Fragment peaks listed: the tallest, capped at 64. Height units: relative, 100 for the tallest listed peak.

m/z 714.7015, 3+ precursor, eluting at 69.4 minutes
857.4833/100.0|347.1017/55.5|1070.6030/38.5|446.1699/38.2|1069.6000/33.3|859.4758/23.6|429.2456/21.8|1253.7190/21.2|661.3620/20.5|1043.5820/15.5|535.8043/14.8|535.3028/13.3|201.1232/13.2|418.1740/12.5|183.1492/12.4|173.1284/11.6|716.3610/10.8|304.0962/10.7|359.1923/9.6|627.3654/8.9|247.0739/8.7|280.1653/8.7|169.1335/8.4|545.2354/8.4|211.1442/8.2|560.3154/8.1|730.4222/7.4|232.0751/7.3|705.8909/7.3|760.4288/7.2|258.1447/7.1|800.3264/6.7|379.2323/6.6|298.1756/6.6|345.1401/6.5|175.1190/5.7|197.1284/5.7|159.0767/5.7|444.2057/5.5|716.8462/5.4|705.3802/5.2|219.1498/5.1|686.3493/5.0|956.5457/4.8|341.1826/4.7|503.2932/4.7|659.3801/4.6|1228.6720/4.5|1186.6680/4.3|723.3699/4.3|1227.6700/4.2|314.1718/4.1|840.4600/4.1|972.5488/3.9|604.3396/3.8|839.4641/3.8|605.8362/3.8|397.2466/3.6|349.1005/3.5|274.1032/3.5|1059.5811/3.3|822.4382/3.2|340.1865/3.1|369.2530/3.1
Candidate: (carb)-GMDVVDTGAPISVPVGTGTLGR
Probability correct: 90%
Elemental formula: C90H152N26O32S | Calculated monoisotopic mass: 2141.0787 Da | Error: +1.9 ppm | Cleavages seen: 13 of 21 | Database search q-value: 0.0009 | Protein's organism: Synechocystis sp. | Order not fixed by the main ion series: G1-M2, D6-A9, P10-I11, G18-G21
Assigned peaks: y9 = 857.4833, b3 = 347.1017, b4 = 446.1699, y9^2+ = 429.2456, y13 = 1253.7190, y7 = 661.3620, y11 = 1043.5820, int IS = 201.1232, a4 = 418.1740, int PI-CO = 183.1492, int IS-CO = 173.1284, y13^2+ = 627.3654, int MD = 247.0739, int PIS-H2O = 280.1653, int VP-CO = 169.1335, b5 = 545.2354, int PI = 211.1442, b2 = 232.0751, y8 = 760.4288, int VGT = 258.1447, b8-H2O = 800.3264, int PIS = 298.1756, int DTGA = 345.1401, y1 = 175.1190, int VP = 197.1284, int TG = 159.0767, y10 = 956.5457, y5 = 503.2932, int DVV = 314.1718, y9-NH3 = 840.4600, y6 = 604.3396, int PISV = 397.2466, int DTG = 274.1032

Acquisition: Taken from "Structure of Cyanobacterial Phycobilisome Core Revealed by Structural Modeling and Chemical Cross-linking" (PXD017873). The sample derives from Synechocystis sp. PCC 6803 substr. GT-S. Sample details: treatment: BS3 chemical cross-linking. The peptides come from proteins digested with trypsin. MS used: Q Exactive HF.